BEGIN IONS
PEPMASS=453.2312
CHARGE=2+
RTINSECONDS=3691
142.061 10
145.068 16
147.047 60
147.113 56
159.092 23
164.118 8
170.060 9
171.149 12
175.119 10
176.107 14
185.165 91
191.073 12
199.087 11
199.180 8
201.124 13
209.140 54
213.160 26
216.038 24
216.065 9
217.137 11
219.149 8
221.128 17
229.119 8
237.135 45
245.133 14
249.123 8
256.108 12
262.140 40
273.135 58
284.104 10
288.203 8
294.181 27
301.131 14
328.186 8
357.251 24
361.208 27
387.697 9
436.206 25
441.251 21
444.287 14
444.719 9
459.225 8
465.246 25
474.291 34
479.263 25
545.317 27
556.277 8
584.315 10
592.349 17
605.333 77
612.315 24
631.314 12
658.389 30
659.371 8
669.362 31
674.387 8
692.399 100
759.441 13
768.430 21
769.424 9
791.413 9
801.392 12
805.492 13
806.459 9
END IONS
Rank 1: NWMLVDK - 99%
Modified residues: none
Molecular formula: C41H64N10O11S
Explained intensity: 27%
Backbone bonds with an ion: 6 of 6
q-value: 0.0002
Measured neutral mass: 904.448 Da
Order not fixed by the main ion series: none
Interpreted peaks:
  147.113 y1
  262.140 y2
  361.208 y3
  474.291 y4
  605.333 y5
  791.413 y6
  301.131 b2
  387.697 y6-NH3(2+)
  284.104 b2-NH3
  273.135 a2
  444.719 precursor-NH3(2+)
  328.186 LVD internal
  459.225 MLVD internal
  159.092 immonium W
Apparently also in the isolation window: HVIDFFK/2 at m/z 453.25, with b2 237.135, y2 294.181, y3 441.251, b4 465.246, y4 556.277, b5 612.315, y5 669.362, y6 768.430

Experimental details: Sampled organism(s): Bos taurus. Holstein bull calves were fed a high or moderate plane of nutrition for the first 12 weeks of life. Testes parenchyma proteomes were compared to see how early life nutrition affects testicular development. Conditions of this sample: material: testes parenchyma. enzyme=trypsin. Setup: Q Exactive, HCD.